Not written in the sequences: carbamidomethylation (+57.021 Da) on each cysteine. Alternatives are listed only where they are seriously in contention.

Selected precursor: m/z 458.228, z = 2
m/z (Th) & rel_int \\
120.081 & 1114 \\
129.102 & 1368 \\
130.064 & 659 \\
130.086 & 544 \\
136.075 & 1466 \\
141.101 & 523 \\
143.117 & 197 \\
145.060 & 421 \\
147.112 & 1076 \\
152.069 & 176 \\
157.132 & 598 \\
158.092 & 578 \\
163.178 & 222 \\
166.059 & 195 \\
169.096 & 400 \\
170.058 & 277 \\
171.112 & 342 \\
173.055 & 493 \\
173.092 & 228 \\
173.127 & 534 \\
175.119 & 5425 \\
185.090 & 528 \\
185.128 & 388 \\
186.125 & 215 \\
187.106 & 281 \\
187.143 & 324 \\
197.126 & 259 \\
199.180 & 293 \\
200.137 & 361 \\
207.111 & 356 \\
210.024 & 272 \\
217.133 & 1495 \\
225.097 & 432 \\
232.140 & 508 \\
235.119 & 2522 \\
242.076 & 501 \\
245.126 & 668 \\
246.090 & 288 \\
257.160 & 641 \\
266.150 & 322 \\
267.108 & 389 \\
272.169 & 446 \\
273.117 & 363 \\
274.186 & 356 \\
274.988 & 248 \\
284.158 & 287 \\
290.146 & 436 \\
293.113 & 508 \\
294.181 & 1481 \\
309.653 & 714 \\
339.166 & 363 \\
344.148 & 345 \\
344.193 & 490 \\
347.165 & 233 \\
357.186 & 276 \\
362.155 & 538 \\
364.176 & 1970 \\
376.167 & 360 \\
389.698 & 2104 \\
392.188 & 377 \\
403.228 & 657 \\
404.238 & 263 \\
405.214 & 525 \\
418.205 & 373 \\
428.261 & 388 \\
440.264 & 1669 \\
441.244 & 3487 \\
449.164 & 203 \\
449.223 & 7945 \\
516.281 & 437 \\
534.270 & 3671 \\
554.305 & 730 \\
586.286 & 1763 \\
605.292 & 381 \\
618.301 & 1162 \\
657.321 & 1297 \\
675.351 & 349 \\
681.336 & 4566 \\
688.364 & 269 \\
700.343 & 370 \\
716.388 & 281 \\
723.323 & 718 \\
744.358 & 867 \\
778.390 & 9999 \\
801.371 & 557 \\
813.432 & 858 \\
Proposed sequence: HPFMIDR
Conf.: 99%
Competing matches: none
Mods: none; Chemical formula: C41H62N12O10S; Explained intensity: 53%; Observed mass: 914.441 Da
Fragment annotation:
- 778.39: y6
- 449.22: precursor-H2O++
- 175.12: y1
- 681.34: y5
- 534.27: y4
- 235.12: b2
- 389.70: y6++
- 364.18: b3-H2O
- 217.13: int. PF-CO
- 120.08: F immonium
- 723.32: b6-H2O
- 245.13: int. PF
- 403.23: y3
- 158.09: y1-NH3
- 290.15: y2
- 273.12: y2-NH3
- 376.17: int. PFM

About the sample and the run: Enzyme used for proteolysis: trypsin. Fragmentation was carried out by HCD, with LTQ Orbitrap Elite as the instrument.